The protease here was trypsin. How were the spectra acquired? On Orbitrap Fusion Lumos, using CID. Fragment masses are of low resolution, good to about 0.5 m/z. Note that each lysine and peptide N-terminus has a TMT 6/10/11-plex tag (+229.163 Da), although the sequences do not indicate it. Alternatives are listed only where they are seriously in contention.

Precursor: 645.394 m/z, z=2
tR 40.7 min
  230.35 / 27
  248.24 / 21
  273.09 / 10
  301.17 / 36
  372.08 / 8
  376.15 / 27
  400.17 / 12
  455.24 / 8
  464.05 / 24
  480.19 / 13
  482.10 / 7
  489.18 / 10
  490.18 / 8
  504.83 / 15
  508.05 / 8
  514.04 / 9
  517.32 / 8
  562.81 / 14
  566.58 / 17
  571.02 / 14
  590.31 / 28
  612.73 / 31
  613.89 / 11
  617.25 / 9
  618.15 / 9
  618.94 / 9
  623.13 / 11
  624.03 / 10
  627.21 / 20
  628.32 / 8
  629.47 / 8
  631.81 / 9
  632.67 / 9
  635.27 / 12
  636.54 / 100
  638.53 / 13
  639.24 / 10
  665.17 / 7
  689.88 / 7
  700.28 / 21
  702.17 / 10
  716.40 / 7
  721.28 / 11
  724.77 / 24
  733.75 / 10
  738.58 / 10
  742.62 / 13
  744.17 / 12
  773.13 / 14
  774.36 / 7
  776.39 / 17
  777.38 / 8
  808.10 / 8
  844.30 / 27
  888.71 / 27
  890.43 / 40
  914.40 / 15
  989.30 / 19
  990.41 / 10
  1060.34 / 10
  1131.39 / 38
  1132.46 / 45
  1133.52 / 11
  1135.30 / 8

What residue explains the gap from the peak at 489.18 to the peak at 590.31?
A gap of 101.13 fits threonine (T), residue mass 101.05.

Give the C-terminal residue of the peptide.
The residue is lysine (K).

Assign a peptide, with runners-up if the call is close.
AVNGETLK
Est. probability: 0.99

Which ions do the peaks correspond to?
{"y1 +K": 376.15, "y2 +L": 489.18, "y3 +T": 590.31, "y5 +GE": 776.39, "y6 +N": 890.43, "b1 +A": 301.17, "b2 +V": 400.17, "b5 +NGE": 700.28, "b7 +TL": 914.40, "a1": 273.09, "a2": 372.08, "p-H2O++": 636.54, "y5 isotope": 777.38}

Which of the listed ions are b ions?
b1, b2, b5 and b7.

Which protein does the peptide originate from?
Centrosomal protein of 170 kDa (CEP170, Q5SW79), residues 704 to 711.